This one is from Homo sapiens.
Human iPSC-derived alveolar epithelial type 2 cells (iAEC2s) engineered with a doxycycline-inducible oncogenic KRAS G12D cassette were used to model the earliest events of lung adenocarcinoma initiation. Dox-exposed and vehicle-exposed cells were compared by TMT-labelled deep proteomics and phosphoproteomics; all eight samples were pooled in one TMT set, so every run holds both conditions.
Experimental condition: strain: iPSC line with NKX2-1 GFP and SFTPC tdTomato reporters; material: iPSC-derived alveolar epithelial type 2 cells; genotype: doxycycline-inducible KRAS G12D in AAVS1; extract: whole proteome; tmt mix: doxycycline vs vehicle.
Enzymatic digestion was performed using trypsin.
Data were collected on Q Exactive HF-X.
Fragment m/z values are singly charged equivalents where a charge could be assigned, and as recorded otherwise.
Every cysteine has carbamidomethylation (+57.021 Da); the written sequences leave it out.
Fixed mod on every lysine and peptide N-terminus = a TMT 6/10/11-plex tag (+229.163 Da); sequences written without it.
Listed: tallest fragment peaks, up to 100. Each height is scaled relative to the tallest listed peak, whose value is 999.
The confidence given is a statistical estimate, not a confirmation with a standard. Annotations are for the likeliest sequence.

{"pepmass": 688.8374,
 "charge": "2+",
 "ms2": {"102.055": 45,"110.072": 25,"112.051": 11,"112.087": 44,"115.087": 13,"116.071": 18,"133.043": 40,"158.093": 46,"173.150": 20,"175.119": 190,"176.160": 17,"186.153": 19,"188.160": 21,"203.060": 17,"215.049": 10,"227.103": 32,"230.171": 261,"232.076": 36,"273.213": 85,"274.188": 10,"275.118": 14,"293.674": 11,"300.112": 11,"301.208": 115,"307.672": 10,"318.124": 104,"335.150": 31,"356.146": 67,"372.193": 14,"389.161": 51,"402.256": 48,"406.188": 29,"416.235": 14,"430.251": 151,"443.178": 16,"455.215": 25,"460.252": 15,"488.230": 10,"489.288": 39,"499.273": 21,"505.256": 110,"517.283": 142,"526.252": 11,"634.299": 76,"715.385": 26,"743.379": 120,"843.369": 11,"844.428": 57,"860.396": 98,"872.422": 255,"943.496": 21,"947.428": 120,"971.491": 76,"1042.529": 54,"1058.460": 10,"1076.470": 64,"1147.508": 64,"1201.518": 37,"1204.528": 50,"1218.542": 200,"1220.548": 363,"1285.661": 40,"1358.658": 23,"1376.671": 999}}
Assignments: 102.055 imm(E); 112.087 imm(R-NH3); 133.043 imm(C(cam)); 158.093 y1-NH3; 175.119 y1; 227.103 int(PE); 230.171 whole tag; 232.076 int(AC); 273.213 a1; 301.208 b1; 318.124 y2-NH3; 335.150 y2; 356.146 int(PEE); 389.161 y3-NH3; 402.256 a2; 406.188 y3; 430.251 b2; 443.178 int(ESPE); 455.215 int(PEEV); 488.230 y4-NH3; 489.288 a3; 499.273 b3-H2O; 505.256 y4; 517.283 b3; 526.252 int(PEEVA); 634.299 y5; 715.385 a5; 743.379 b5; 843.369 y7-NH3; 844.428 a6; 860.396 y7; 872.422 b6; 943.496 a7; 947.428 y8; 971.491 b7; 1042.529 b8; 1058.460 y9-H2O; 1076.470 y9; 1376.671 p
Sequence: AESPEEVACR (99%)
Share of listed intensity explained: 78%
Bond coverage: 8 of 9
Species: Homo sapiens
Measured neutral mass: 1375.660 Da